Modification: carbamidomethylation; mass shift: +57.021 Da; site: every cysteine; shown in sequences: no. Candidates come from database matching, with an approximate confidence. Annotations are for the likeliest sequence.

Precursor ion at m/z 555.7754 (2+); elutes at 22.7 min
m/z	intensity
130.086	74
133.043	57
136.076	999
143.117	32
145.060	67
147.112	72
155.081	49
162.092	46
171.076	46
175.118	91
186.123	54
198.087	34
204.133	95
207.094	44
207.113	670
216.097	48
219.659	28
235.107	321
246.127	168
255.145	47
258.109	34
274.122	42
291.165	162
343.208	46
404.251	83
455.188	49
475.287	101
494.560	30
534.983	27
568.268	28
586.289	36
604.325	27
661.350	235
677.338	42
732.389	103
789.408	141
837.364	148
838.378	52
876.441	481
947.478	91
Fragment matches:
130.09 y1-NH3
136.08 imm Y
145.06 int. SG
147.11 y1
186.12 y2-H2O
198.09 int. ASG-H2O
204.13 y2
207.11 a2
216.10 int. ASG
235.11 b2
258.11 int. AGE
291.17 y3
404.25 y4
475.29 y5
604.33 y6
661.35 y7
732.39 y8
789.41 y9
876.44 y10
947.48 y11
Ranking:
- YASGAGEALSGK 0.99
PTMs: none
Chemical formula: C47H75N13O18
Precursor error: +0.8 ppm
Bonds covered: 11 of 11
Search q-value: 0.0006
Protein's organism: Mus musculus
Observed mass: 1109.536 Da

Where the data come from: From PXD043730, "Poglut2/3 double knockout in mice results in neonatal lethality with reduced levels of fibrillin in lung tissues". The sample material stems from Mus musculus. Cleaved with trypsin. Recorded with HCD fragmentation (instrument: Q Exactive).